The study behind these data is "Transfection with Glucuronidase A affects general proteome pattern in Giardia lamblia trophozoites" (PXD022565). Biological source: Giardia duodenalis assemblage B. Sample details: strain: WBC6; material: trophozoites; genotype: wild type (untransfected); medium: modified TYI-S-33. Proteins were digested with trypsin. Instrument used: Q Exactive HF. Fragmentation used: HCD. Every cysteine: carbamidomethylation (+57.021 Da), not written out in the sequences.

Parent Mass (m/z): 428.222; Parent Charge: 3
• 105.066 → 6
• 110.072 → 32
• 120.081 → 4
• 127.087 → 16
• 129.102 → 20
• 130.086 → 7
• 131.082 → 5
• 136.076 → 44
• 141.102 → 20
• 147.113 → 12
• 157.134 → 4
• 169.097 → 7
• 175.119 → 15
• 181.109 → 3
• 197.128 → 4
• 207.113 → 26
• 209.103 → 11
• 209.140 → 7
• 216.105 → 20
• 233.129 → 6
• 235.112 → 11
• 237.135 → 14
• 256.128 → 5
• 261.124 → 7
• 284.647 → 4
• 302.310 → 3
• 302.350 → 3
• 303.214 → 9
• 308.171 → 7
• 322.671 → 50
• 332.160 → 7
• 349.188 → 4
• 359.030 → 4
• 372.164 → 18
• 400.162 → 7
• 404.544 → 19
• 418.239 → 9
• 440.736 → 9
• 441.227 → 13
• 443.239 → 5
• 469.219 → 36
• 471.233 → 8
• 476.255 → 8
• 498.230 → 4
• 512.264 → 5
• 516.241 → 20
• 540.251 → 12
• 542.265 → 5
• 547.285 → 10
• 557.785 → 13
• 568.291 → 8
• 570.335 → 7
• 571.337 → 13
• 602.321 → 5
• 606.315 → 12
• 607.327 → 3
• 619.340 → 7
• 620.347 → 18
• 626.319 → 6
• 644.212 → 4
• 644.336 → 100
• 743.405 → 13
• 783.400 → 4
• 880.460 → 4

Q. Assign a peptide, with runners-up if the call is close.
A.
1. APYAHVPEDRK | 99%

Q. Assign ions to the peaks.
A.
147.113  y(1) +K
303.214  y(2) +R
418.239  y(3) +D
547.285  y(4) +E
644.336  y(5) +P
322.671  y(5)^2
743.405  y(6) +V
880.460  y(7) +H
440.736  y(7)^2
476.255  y(8)^2 +A
557.785  y(9)^2 +Y
606.315  y(10)^2 +P
404.544  y(10)^3
169.097  b(2) +AP
332.160  b(3) +Y
540.251  b(5) +AH
129.102  y(1)-H2O
130.086  y(1)-NH3
626.319  y(5)-H2O
141.102  a(2)
512.264  a(5)
181.109  int(AH-CO)
197.128  int(VP)
209.103  int(AH)
209.140  int(HV-CO)
233.129  int(PY-CO)
237.135  int(HV)
261.124  int(PY)
308.171  int(AHV)
372.164  int(YAH)
469.219  int(PYAH)
471.233  int(YAHV)
498.230  int(PEDR)
568.291  int(PYAHV)
110.072  imm(H)
136.076  imm(Y)